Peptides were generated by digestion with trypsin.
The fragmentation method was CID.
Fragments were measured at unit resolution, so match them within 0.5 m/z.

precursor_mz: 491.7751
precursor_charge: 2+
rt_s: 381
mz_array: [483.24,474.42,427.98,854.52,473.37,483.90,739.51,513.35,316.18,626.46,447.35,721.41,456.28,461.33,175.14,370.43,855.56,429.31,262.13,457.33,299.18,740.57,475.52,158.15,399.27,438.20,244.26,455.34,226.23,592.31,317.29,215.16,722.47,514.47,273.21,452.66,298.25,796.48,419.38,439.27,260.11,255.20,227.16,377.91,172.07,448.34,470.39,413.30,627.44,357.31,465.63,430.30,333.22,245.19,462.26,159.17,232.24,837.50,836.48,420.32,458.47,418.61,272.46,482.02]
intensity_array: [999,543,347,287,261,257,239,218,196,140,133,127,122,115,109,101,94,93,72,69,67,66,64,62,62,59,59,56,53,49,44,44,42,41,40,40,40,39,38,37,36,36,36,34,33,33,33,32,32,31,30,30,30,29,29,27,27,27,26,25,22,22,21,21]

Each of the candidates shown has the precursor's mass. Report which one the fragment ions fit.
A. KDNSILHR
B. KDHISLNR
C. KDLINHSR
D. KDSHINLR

It's C: KDLINHSR.

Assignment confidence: 99%
Marked peaks: 175.14 (y1) | 262.13 (y2) | 399.27 (y3) | 513.35 (y4) | 626.46 (y5) | 739.51 (y6) | 370.43 (y6 2+) | 854.52 (y7) | 427.98 (y7 2+) | 357.31 (b3) | 470.39 (b4) | 721.41 (b6) | 158.15 (y1-NH3) | 836.48 (y7-H2O) | 837.50 (y7-NH3) | 226.23 (b2-H2O) | 483.24 (parent-H2O 2+) | 514.47 (y4 13C) | 627.44 (y5 13C) | 740.57 (y6 13C) | 855.56 (y7 13C)